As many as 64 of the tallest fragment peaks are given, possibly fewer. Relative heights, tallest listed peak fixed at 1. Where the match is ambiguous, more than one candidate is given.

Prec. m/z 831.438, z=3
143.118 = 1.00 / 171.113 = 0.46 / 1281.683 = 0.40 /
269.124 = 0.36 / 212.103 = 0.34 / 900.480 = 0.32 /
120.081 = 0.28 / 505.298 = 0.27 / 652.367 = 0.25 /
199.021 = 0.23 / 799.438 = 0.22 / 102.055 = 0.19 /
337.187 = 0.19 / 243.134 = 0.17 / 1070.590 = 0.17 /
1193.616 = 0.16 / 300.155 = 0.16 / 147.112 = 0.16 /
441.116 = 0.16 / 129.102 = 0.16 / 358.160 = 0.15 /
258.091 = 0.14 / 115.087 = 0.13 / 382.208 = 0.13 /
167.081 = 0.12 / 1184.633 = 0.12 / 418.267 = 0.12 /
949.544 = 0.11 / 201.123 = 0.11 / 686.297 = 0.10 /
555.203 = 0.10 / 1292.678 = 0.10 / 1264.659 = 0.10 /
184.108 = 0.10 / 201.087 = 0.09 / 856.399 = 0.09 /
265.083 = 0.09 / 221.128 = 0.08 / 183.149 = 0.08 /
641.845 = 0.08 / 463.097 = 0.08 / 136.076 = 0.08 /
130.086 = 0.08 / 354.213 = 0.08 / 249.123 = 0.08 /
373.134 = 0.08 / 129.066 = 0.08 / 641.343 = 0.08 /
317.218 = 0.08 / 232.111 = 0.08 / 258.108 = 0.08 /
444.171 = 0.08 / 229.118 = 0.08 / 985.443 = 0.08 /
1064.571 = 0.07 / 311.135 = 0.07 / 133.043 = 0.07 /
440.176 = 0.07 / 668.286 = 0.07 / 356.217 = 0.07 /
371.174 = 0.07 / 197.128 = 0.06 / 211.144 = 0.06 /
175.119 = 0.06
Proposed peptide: GIEAGAEDLEILPNGLTFFSTGLK
Conf.: 99%
Also possible: none in contention
Mods: none
Theoretical neutral mass: 2491.2846 Da
Cleavages seen: 14 of 23
Source protein: Serum paraoxonase/arylesterase 1 (Pon1, P55159)
Residues: 47-70
Taxon: Rattus norvegicus
Neutral mass: 2491.292 Da
Order taken from the database: G1-I2, A4-L9, G15-L16, G22-L23
Labelled peaks: 102.055 is Imm-E, 120.081 is Imm-F, 129.066 is int(AG), 129.102 is y1-H2O, 130.086 is y1-NH3, 143.118 is a2, 147.112 is y1, 171.113 is b2, 183.149 is int(LP-CO), 184.108 is int(PN-CO), 201.087 is int(EA), 201.123 is y4-NH3 2+, 211.144 is int(LP), 212.103 is int(PN), 221.128 is int(TF-CO), 229.118 is int(DL), 243.134 is int(IE), 249.123 is int(TF), 258.108 is int(EAG), 269.124 is int(PNG), 300.155 is b3, 317.218 is y3, 356.217 is int(LEI), 358.160 is int(EDL), 373.134 is int(GAED), 382.208 is int(LPNG), 418.267 is y4, 505.298 is y5, 641.343 is y12 2+, 641.845 is y12 2+ isotope, 652.367 is y6, 799.438 is y7, 856.399 is b9, 900.480 is y8, 985.443 is b10, 1070.590 is y10, 1184.633 is y11, 1193.616 is b12-H2O, 1264.659 is y12-NH3, 1281.683 is y12

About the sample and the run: Sample organism: Rattus norvegicus. Recorded for this sample: method: nanoLC-MS/MS, data-dependent acquisition, label-free. Proteins were cut into peptides with trypsin.